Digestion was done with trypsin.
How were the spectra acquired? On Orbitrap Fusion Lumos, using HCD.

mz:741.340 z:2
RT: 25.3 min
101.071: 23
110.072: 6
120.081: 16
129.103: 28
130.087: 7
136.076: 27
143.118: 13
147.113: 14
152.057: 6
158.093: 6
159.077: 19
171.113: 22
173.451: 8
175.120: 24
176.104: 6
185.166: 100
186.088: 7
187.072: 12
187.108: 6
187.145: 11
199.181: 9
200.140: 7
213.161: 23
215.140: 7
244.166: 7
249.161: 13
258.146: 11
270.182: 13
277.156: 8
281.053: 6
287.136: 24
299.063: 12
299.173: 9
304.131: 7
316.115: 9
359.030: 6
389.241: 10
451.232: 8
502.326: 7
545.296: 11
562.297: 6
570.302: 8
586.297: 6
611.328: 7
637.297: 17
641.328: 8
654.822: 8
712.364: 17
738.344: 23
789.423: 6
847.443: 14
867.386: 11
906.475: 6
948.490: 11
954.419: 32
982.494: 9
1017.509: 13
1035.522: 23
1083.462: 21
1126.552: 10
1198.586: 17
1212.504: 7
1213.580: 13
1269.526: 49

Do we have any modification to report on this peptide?
No reportable modification.

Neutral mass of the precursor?
In daltons, 1480.665, from (m/z − 1.00728) × 2.

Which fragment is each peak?
175.120 y1 +R
451.232 y3 +FE
637.297 y5 +GE
738.344 y6 +T
867.386 y7 +E
954.419 y8 +S
1083.462 y9 +E
1212.504 y10 +E
1269.526 y11 +G
213.161 b2 +VI
270.182 b3 +G
158.093 y1-NH3
287.136 y2-NH3
185.166 a2
159.077 internal TG
187.072 internal GE
316.115 internal GEE
120.081 imm. F

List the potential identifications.
VIGEESETGEFER [very strong]
Looks chimeric with: VAVSGSGNVATYTTR (2+), giving b2 171.113, y5 641.328, y6 712.364, y9 982.494, y11 1126.552, y12 1213.580